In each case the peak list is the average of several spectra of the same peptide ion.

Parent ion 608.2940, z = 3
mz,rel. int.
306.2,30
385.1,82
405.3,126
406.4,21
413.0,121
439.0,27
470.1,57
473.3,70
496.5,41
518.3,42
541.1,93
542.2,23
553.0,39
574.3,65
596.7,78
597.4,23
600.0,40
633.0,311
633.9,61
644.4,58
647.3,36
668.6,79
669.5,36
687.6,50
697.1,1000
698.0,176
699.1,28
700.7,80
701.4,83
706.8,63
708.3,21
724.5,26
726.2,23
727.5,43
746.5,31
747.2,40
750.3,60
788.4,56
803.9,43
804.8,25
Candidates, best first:
* ESDVGAC(+57.02)LDTKEIVMR: almost certain
Modifications: carbamidomethylation on C7; Elemental formula: C74H127N21O28S2; Calculated monoisotopic mass: 1821.8601 Da; Intensity explained: 56%; Protein's organism: Gallus gallus
Fragment annotation:
y2: 306.2
y3: 405.3
y3 13C: 406.4
b4-H2O: 413.0
y4: 518.3
b6-H2O: 541.1
b6-H2O 13C: 542.2
y9²⁺: 553.0
y10²⁺: 633.0
y5: 647.3
y12²⁺: 697.1
y13²⁺: 746.5
y14²⁺: 803.9

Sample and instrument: This one is from Gallus gallus. Fragmentation was carried out by CID. Fragment m/z values are accurate only to about 0.5.